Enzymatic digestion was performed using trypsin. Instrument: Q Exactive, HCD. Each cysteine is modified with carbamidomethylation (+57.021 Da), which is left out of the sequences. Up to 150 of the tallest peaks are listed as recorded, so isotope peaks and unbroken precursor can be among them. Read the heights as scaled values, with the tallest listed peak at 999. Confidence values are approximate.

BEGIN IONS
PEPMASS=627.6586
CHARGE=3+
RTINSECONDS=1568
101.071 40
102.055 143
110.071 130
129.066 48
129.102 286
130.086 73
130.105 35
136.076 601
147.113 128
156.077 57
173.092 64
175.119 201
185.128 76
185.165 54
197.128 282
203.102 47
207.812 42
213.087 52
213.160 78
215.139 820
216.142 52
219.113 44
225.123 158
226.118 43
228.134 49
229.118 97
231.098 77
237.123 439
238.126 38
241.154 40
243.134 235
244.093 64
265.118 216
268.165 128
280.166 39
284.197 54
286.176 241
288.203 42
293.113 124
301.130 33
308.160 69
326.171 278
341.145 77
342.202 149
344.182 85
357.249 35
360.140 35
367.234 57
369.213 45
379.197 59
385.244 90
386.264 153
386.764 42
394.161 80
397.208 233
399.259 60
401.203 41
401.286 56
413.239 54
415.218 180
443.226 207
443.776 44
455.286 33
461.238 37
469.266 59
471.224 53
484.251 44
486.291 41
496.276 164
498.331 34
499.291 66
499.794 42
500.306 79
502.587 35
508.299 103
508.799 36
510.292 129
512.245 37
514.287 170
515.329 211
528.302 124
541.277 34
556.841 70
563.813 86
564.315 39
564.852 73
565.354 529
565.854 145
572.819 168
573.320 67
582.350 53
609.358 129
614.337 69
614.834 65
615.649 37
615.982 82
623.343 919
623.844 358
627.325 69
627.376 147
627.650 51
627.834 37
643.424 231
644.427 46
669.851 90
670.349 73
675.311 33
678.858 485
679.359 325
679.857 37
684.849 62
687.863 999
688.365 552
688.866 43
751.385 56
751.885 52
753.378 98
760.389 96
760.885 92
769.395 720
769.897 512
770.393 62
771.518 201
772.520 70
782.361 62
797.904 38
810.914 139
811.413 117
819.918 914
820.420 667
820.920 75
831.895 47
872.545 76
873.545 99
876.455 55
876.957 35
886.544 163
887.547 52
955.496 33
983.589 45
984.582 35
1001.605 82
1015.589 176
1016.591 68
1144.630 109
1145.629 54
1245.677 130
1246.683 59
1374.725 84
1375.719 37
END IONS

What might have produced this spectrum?
ELTYQ(deam)TEEDKKNLLR, 0.99

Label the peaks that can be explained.
a1 = 102.06 | imm. Y = 136.08 | y1 = 175.12 | internal-Q(deam)T-CO = 203.10 | internal-Q(deam)T-H2O = 213.09 | a2 = 215.14 | a2 isotope = 216.14 | b2-H2O = 225.12 | internal-NL = 228.13 | internal-Q(deam)T = 231.10 | internal-TY-CO = 237.12 | internal-TY-CO isotope = 238.13 | b2 = 243.13 | internal-TY = 265.12 | y2 = 288.20 | internal-YQ(deam) = 293.11 | b3-H2O = 326.17 | b3 = 344.18 | internal-Q(deam)TE = 360.14 | y6 2+ = 386.26 | y6 2+ isotope = 386.76 | internal-TYQ(deam) = 394.16 | y3 = 401.29 | y7 2+ = 443.78 | y8-H2O 2+ = 499.29 | y8-H2O 2+ isotope = 499.79 | y8 2+ = 508.30 | y8 2+ isotope = 508.80 | y4 = 515.33 | y9-H2O 2+ = 563.81 | y9-H2O 2+ isotope = 564.32 | y9 2+ = 572.82 | y9 2+ isotope = 573.32 | y10-H2O 2+ = 614.34 | y10-H2O 2+ isotope = 614.83 | y10 2+ = 623.34 | y10 2+ isotope = 623.84 | y5 = 643.42 | y5 isotope = 644.43 | b11-NH3 2+ = 675.31 | y11-H2O 2+ = 678.86 | y11-H2O 2+ isotope = 679.36 | y11-H2O 2+ 2nd isotope = 679.86 | y11 2+ = 687.86 | y11 2+ isotope = 688.37 | y11 2+ 2nd isotope = 688.87 | y12-H2O 2+ = 760.39 | y12-H2O 2+ isotope = 760.89 | y12 2+ = 769.40 | y12 2+ isotope = 769.90 | y12 2+ 2nd isotope = 770.39 | y6 = 771.52 | y6 isotope = 772.52 | y13-H2O 2+ = 810.91 | y13-H2O 2+ isotope = 811.41 | y13 2+ = 819.92 | y13 2+ isotope = 820.42 | y13 2+ 2nd isotope = 820.92 | y14 2+ = 876.46 | y14 2+ isotope = 876.96 | y7 = 886.54 | y7 isotope = 887.55 | y8 = 1015.59 | y8 isotope = 1016.59 | y9 = 1144.63 | y9 isotope = 1145.63 | y10 = 1245.68 | y10 isotope = 1246.68 | y11 = 1374.73 | y11 isotope = 1375.72

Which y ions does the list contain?
y1, y2, y3, y4, y5, y6, y7, y8, y9, y10, y11, y12, y13 and y14.

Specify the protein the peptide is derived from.
Myosin-6 (MYH6, P13533), residues 1851 to 1865.